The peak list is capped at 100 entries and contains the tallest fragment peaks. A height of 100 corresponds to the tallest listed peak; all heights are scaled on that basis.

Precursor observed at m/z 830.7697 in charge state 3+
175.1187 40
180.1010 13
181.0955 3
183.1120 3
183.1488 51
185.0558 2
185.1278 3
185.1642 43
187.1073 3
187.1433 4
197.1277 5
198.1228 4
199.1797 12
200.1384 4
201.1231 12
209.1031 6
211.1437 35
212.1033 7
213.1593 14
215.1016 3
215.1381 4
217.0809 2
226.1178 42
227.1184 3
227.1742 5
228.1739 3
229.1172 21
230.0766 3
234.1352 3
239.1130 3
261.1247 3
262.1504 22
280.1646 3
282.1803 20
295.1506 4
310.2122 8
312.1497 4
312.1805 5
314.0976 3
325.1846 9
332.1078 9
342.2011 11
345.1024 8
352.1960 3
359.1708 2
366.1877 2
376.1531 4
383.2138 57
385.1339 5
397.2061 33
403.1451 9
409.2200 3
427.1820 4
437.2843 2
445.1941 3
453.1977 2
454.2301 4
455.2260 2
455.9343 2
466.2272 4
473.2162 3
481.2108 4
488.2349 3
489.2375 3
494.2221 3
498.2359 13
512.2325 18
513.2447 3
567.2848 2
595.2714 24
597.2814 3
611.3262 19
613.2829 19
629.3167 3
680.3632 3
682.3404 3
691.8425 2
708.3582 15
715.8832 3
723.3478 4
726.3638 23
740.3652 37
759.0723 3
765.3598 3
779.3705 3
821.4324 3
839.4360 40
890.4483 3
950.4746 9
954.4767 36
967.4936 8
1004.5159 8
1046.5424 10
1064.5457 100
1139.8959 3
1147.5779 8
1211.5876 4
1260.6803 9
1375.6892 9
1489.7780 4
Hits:
1. IVPLADDTILDLM[+15.9949]PQVEIDAHR, confident
Mods: oxidation on M13; Formula: C109H180N28O36S; Calculated monoisotopic mass: 2489.2836 Da; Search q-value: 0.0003; Stretches of unproven order: I1-V2, L4-L12
Marked peaks: 175.1187 (y(1)), 185.1642 (a(2)), 213.1593 (b(2)), 282.1803 (int PLA), 295.1506 (y(2)-NH3), 310.2122 (b(3)), 312.1805 (y(2)), 314.0976 (int DDT-H2O), 325.1846 (int PQV), 332.1078 (int DDT), 342.2011 (int ILD), 366.1877 (y(3)-NH3), 376.1531 (int DLM[+15.9949]), 383.2138 (y(3)), 397.2061 (int PLAD), 403.1451 (int ADDT), 445.1941 (int DDTI), 454.2301 (int PQVE), 481.2108 (y(4)-NH3), 489.2375 (int LDLM[+15.9949]), 498.2359 (y(4)), 512.2325 (int PLADD), 611.3262 (y(5)), 613.2829 (int PLADDT), 682.3404 (int PQVEID), 723.3478 (y(6)-NH3), 740.3652 (y(6)), 821.4324 (y(7)-H2O), 839.4360 (y(7)), 950.4746 (y(8)-NH3), 967.4936 (y(8)), 1046.5424 (y(9)-H2O), 1064.5457 (y(9)), 1147.5779 (y(10)-CH4SO), 1211.5876 (y(10)), 1375.6892 (y(12)-CH4SO)

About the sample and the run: The sample was digested using trypsin. The method of fragmentation was HCD.